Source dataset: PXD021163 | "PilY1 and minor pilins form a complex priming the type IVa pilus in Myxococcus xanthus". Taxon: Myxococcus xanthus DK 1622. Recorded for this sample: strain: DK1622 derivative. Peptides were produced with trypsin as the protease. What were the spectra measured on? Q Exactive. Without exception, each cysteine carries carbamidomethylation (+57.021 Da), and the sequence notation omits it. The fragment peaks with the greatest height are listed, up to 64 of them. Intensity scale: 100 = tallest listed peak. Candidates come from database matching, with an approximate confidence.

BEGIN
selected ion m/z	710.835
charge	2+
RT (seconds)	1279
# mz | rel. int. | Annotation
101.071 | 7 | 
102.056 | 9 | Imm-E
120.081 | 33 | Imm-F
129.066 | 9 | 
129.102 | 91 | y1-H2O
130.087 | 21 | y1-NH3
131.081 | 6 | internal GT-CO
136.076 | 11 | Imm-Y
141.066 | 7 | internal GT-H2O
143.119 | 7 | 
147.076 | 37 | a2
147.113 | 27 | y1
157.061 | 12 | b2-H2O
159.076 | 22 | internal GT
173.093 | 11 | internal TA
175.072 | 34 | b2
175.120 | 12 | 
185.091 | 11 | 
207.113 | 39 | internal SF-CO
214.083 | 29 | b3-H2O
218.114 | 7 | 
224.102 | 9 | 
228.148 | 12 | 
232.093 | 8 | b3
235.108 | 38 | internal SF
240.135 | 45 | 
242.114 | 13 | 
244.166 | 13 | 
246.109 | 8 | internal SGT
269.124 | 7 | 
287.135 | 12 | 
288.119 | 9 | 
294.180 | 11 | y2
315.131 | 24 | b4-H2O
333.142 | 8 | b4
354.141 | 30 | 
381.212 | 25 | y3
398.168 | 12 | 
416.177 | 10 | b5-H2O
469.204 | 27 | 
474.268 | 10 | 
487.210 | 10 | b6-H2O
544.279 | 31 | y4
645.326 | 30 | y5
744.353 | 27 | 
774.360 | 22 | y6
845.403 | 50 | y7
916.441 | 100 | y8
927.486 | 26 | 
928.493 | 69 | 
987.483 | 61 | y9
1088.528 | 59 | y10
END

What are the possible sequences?
SSGTTAAAETYSFK 99%

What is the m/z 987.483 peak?
The ion at m/z 987.483 is y9, corresponding to the last 9 residues (AAAETYSFK), charge 1+.